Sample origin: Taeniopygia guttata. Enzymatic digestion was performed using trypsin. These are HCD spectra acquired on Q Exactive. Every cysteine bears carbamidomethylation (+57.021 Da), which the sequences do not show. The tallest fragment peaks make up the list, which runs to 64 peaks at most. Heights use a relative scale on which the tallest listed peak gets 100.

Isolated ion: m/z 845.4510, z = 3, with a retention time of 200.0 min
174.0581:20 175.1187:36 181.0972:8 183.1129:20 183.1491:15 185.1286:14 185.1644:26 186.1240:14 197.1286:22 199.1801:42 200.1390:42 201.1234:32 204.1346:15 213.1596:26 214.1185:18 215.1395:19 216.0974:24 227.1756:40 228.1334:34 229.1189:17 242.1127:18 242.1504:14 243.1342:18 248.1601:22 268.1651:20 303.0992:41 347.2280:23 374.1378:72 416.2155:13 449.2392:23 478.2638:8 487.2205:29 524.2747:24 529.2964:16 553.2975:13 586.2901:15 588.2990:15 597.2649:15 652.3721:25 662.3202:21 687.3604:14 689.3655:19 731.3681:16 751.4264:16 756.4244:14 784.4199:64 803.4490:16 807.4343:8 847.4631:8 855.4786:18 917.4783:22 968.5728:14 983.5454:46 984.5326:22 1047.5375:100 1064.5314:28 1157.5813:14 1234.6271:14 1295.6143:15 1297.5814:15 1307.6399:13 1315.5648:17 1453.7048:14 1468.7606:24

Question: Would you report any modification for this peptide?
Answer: Yes, the peptide carries oxidation on M14 and oxidation on M16.

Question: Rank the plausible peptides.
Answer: LSTNIQVVLLSATM[+15.9949]PM[+15.9949]DVLEVTK
Match confidence: near certain

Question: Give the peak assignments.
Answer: 248.1601: y2 +TK, 347.2280: y3 +V, 803.4490: y7, 1047.5375: y9 +PM[+15.9949], 524.2747: y9(2+), 1295.6143: y11 +TM[+15.9949], 201.1234: b2 +LS, 416.2155: b4 +TN, 529.2964: b5 +I, 756.4244: b7 +QV, 968.5728: b9 +VL, 983.5454: y9-CH4SO, 183.1129: b2-H2O

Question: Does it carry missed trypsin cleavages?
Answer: The peptide contains none.

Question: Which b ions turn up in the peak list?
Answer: b2, b4, b5, b7 and b9.